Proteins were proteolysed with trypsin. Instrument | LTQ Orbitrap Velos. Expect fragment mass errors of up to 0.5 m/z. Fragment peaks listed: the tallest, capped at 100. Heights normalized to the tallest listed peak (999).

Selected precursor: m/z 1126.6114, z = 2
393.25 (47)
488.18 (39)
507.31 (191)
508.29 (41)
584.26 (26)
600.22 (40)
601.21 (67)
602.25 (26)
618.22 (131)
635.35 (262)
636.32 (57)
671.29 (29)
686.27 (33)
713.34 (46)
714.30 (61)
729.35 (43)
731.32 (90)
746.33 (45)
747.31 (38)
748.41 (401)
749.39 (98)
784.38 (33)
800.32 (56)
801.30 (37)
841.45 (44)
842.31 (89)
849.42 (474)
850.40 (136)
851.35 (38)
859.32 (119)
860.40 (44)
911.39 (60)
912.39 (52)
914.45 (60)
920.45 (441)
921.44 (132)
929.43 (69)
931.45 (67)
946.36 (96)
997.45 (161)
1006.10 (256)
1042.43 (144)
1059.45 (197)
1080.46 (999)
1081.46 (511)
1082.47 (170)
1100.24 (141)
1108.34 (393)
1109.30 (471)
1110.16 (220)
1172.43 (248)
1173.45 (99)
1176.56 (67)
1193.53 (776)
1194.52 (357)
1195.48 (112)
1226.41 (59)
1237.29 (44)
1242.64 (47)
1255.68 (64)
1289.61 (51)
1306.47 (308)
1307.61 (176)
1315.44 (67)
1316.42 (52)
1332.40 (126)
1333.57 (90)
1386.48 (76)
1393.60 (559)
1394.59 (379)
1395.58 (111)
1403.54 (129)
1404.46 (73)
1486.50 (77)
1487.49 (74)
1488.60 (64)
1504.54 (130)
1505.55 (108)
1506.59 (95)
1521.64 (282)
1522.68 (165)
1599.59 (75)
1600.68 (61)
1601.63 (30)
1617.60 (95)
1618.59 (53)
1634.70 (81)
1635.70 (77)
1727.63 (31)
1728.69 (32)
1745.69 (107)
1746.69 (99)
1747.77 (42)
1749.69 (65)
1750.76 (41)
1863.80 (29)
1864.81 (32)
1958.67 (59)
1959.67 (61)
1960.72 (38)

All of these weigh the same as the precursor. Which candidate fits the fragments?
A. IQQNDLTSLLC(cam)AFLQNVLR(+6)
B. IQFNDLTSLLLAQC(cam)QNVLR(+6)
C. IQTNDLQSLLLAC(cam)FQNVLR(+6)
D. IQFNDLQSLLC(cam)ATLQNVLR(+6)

Result: D, IQFNDLQSLLC(cam)ATLQNVLR(+6). The counts of b and y ions that match are 9 for A, 14 for B, 9 for C and 27 for D.

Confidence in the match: confident
Peak annotations:
393.25 y3
507.31 y4
635.35 y5
748.41 y6
849.42 y7
920.45 y8
1080.46 y9
1193.53 y10
1306.47 y11
1393.60 y12
1521.64 y13
1634.70 y14
1863.80 y16
1006.10 y17^2
618.22 b5
731.32 b6
859.32 b7
946.36 b8
1059.45 b9
1172.43 b10
1332.40 b11
1403.54 b12
1504.54 b13
1617.60 b14
1745.69 b15
1176.56 y10-NH3
1289.61 y11-NH3
600.22 b5-H2O
601.21 b5-NH3
713.34 b6-H2O
714.30 b6-NH3
841.45 b7-H2O
842.31 b7-NH3
929.43 b8-NH3
1042.43 b9-NH3
1315.44 b11-NH3
1386.48 b12-NH3
1486.50 b13-H2O
1599.59 b14-H2O
1727.63 b15-H2O
508.29 y4 isotope
602.25 b5-NH3 isotope
636.32 y5 isotope
749.39 y6 isotope
850.40 y7 isotope
860.40 b7 isotope
921.44 y8 isotope
1081.46 y9 isotope
1173.45 b10 isotope
1194.52 y10 isotope
1307.61 y11 isotope
1316.42 b11-NH3 isotope
1333.57 b11 isotope
1394.59 y12 isotope
1404.46 b12 isotope
1505.55 b13 isotope
1522.68 y13 isotope
1618.59 b14 isotope
1635.70 y14 isotope
1746.69 b15 isotope
1864.81 y16 isotope